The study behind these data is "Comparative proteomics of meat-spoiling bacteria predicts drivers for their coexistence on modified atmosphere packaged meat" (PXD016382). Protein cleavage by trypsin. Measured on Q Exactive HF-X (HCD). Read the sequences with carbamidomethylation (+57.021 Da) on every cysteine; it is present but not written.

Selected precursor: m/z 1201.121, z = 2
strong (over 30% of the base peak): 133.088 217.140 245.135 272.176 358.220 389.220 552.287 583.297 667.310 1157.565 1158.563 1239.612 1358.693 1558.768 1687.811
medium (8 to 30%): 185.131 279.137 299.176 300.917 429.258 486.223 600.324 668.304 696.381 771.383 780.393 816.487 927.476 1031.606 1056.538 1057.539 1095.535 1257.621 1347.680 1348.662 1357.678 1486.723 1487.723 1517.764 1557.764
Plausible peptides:
#1 IEDQLGDLAVYQGLDSFYNLK 0.60
Neutral mass: 2400.227 Da
Fragment annotation:
* 486.223 = b4
* 1056.538 = y9
* 1057.539 = y9 13C
* 1347.680 = y11
* 1517.764 = y13